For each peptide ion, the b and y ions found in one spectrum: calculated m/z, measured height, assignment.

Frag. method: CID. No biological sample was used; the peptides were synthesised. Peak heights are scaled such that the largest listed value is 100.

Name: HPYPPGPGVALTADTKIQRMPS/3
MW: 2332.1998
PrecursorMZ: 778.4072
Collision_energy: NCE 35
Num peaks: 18
235.1190 3 b2
398.1823 2 b3
480.7684 11 y8^2
490.2442 2 y4
618.3028 3 y5
624.3243 1 y11^2
731.3868 7 y6
737.8699 3 b15^2
801.9174 1 b16^2
859.4818 2 y7
871.4669 3 y17^2
919.9933 6 y18^2
960.5295 3 y8
968.5197 100 y19^2
1050.0514 39 y20^2
1066.0594 3 b20^2
1075.5564 1 y9
1098.5778 4 y21^2

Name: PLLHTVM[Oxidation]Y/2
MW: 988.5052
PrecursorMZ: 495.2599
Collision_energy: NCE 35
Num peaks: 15
182.0812 7 y1
211.1441 4 b2
324.2282 2 b3
329.1166 28 y2
331.2052 6 b6^2
404.7229 100 b7^2
428.1850 4 y3
461.2871 8 b4
529.2327 4 y4
562.3348 3 b5
661.4032 20 b6
666.2916 3 y5
779.3756 8 y6
808.4386 16 b7
892.4597 2 y7

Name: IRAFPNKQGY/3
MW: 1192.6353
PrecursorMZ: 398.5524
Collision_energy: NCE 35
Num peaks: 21
135.5999 6 b2^2
182.0812 12 y1
239.1026 7 y2
244.6526 11 b4^2
270.1924 3 b2
293.1790 26 b5^2
341.2296 5 b3
350.2005 19 b6^2
353.6796 100 y6^2
367.1612 5 y3
414.2480 2 b7^2
427.2138 1 y7^2
478.2773 8 b8^2
488.2980 88 b4
495.2562 18 y4
506.7880 20 b9^2
540.7829 7 y9^2
609.2991 22 y5
699.3937 2 b6
706.3519 11 y6
827.4886 2 b7

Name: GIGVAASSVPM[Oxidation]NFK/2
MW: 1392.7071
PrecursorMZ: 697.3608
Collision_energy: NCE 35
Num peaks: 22
228.1343 2 b3
294.1812 1 y2
327.2027 4 b4
398.2398 5 b5
408.2242 2 y3
469.2769 8 b6
555.2595 1 y4
556.3090 6 b7
583.7974 1 y11^2
612.3081 3 y12^2
643.3409 8 b8
652.3123 100 y5
742.4094 21 b9
751.3807 20 y6
838.4128 22 y7
839.4622 8 b10
925.4448 32 y8
986.4976 2 b11
996.4819 22 y9
1067.5190 28 y10
1100.5405 2 b12
1247.6089 3 b13

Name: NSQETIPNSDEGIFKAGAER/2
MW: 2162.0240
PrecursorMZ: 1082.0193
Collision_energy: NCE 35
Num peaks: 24
432.2201 3 y4
459.1834 1 b4
503.2572 4 y5
560.2311 2 b5
631.3522 3 y6
673.3151 4 b6
745.8654 9 y14^2
770.3679 2 b7
778.4206 7 y7
802.4073 2 y15^2
852.9312 3 y16^2
891.5047 1 y8
917.4525 2 y17^2
948.5261 11 y9
981.4818 2 y18^2
1024.9978 2 y19^2
1192.5957 3 y11
1279.6277 2 y12
1385.6179 2 b13
1393.6707 2 y13
1490.7234 100 y14
1603.8075 4 y15
1704.8551 2 y16
1988.9196 2 b19

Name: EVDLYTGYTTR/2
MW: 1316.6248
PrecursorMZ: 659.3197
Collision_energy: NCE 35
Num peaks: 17
229.1183 4 b2
276.1666 5 y2
344.1452 7 b3
377.2143 25 y3
457.2293 11 b4
540.2776 15 y4
545.2642 3 y9^2
597.2991 51 y5
620.2926 21 b5
698.3468 100 y6
721.3403 12 b6
778.3618 3 b7
861.4101 86 y7
941.4251 7 b8
974.4942 9 y8
1042.4728 2 b9
1089.5211 26 y9

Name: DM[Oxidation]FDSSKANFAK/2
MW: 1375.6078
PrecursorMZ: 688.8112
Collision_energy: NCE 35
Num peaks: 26
218.1499 4 y2
263.0696 17 b2
365.2183 8 y3
410.1380 7 b3
426.7323 6 y8^2
479.2613 11 y4
484.2458 7 y9^2
506.7057 1 b9^2
525.1650 13 b4
550.2984 24 y5
557.7800 42 y10^2
580.2399 3 b10^2
612.1970 4 b5
615.7584 3 b11^2
631.2977 100 y11^2
678.3933 9 y6
699.2290 2 b6
765.4254 18 y7
827.3240 2 b7
852.4574 43 y8
898.3611 5 b8
967.4843 33 y9
1012.4041 6 b9
1114.5527 30 y10
1159.4724 6 b10
1230.5095 11 b11

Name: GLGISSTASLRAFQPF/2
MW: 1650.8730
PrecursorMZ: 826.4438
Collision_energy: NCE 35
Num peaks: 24
263.1390 31 y2
341.2183 1 b4
391.1976 5 y3
428.2504 1 b5
538.2660 2 y4
609.3031 2 y5
616.3301 1 b7
631.3486 2 b13^2
687.3672 4 b8
695.3779 19 b14^2
743.9042 8 b15^2
765.4042 16 y6
774.3992 3 b9
878.4883 5 y7
887.4833 3 b10
965.5203 12 y8
1036.5575 7 y9
1043.5844 12 b11
1114.6215 10 b12
1137.6051 4 y10
1224.6372 5 y11
1261.6899 33 b13
1311.6692 8 y12
1389.7485 100 b14

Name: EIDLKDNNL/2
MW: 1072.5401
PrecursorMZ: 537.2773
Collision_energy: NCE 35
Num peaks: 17
243.1339 26 b2
246.1448 13 y2
358.1609 11 b3
360.1878 5 y3
414.7085 3 b7^2
416.2140 29 y7^2
471.2449 79 b4
472.7560 32 y8^2
475.2147 21 y4
599.3399 3 b5
603.3097 100 y5
714.3668 3 b6
716.3937 24 y6
828.4098 11 b7
831.4207 95 y7
942.4527 11 b8
944.5048 11 y8

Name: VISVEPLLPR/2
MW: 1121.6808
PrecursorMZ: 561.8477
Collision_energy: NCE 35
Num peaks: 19
175.1190 2 y1
213.1598 20 b2
272.1717 29 y2
298.2000 2 y5^2
300.1918 7 b3
362.7213 3 y6^2
385.2558 6 y3
399.2602 5 b4
455.7715 13 y8^2
498.3398 2 y4
512.3135 4 y9^2
528.3028 43 b5
595.3926 100 y5
625.3555 1 b6
724.4352 48 y6
738.4396 4 b7
823.5036 14 y7
851.5237 22 b8
910.5356 99 y8

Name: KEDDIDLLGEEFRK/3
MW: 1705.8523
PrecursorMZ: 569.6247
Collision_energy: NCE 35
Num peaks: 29
225.6448 2 y3^2
290.1661 2 y4^2
303.2139 1 y2
354.6874 2 y5^2
373.1718 2 b3
383.1981 17 y6^2
415.2005 1 b7^2
439.7402 10 y7^2
450.2823 9 y3
471.7426 3 b8^2
488.1987 4 b4
496.2822 22 y8^2
553.7957 4 y9^2
579.3250 9 y4
601.2828 2 b5
610.3377 17 y10^2
667.8512 11 y11^2
708.3675 9 y5
716.3098 23 b6
725.3646 37 y12^2
765.3890 56 y6
780.8807 24 b13^2
789.8859 100 y13^2
829.3938 28 b7
878.4730 8 y7
942.4778 6 b8
991.5571 2 y8
999.4993 2 b9
1128.5419 1 b10

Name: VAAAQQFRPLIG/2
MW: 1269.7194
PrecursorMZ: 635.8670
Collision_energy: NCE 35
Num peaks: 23
242.1499 4 b3
302.2074 1 y3
313.1870 3 b4
399.2602 31 y4
436.7405 3 b8^2
441.2456 5 b5
479.7771 5 y8^2
485.2669 4 b9^2
515.2957 3 y9^2
541.8089 45 b10^2
550.8142 9 y10^2
555.3613 29 y5
569.3042 15 b6
586.3328 6 y11^2
598.3510 100 b11^2
702.4297 33 y6
716.3726 14 b7
830.4883 18 y7
872.4737 70 b8
958.5469 14 y8
1029.5840 6 y9
1082.6106 8 b10
1100.6211 4 y10

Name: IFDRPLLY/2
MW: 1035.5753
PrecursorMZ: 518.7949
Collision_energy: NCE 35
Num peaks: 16
182.0812 42 y1
261.1598 20 b2
295.1652 19 y2
371.7159 3 b6^2
376.1867 4 b3
408.2493 2 y3
428.2580 85 b7^2
462.2529 2 y7^2
505.3021 13 y4
532.2878 11 b4
629.3406 2 b5
661.4032 7 y5
742.4246 23 b6
776.4301 52 y6
855.5087 100 b7
923.4985 8 y7

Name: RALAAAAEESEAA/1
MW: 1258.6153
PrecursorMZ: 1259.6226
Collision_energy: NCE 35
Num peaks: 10
412.2667 2 b4
483.3038 3 b5
554.3409 5 b6
625.3780 9 b7
754.4206 64 b8
848.3632 3 y9
883.4632 70 b9
970.4952 8 b10
1099.5378 100 b11
1170.5750 31 b12